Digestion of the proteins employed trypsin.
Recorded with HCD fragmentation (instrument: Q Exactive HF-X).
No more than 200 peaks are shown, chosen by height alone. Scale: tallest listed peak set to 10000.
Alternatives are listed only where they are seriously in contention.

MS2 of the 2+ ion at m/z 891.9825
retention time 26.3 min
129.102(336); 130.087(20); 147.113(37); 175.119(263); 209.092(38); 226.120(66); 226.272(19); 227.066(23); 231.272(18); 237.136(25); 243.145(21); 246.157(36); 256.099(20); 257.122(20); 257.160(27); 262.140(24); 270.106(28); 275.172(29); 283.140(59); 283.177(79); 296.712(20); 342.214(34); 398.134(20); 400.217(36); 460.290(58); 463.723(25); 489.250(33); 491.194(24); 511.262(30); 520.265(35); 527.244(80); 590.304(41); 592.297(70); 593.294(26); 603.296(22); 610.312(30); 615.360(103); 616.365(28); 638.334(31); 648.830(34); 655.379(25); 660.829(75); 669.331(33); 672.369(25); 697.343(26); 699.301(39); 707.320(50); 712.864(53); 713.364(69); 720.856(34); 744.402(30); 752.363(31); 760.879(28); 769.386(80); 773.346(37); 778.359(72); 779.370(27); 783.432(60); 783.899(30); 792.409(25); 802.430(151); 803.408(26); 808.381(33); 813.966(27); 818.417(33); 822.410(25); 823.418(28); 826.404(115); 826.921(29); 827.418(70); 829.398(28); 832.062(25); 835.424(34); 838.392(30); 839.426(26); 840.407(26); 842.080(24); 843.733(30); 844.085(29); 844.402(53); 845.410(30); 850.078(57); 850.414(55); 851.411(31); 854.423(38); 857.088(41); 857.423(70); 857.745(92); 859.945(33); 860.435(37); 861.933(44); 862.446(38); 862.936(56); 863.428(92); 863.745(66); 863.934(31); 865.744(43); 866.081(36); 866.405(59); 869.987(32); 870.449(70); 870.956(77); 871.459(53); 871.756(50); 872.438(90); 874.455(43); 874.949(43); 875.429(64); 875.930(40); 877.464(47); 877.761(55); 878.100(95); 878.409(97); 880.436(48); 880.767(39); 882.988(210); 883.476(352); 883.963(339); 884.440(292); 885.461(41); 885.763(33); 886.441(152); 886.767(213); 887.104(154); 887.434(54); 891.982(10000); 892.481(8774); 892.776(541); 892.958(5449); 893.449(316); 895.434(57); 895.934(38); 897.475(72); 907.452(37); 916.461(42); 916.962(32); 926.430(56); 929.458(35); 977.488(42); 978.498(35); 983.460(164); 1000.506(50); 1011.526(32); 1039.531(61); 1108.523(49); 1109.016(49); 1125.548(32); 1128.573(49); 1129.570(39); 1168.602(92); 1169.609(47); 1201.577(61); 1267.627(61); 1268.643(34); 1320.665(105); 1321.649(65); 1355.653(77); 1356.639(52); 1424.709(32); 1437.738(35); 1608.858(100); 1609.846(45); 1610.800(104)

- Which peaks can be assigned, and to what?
  891.98: precursor++
892.48: precursor++ M+1
883.48: precursor-NH3++
175.12: y1+
882.99: precursor-H2O++
615.36: y5+
1608.86: b14+
1168.60: b10+
872.44: y7+
713.36: b12++ M+1
1267.63: y10-NH3+
783.43: b7+
712.86: b12++
1000.51: y8+
1128.57: y9+
1169.61: b10+ M+1
1129.57: y9+ M+1
246.16: y2+
400.22: b4+
1437.74: y12-NH3+
648.83: b11++
342.21: y3-NH3+
835.42: y14++
1424.71: b12+
744.40: y6+
826.92: y14-NH3++
760.88: b13-NH3++
616.37: y5+ M+1
655.38: b6+

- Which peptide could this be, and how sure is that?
  ISQAVRQQQEQQLAR (0.99)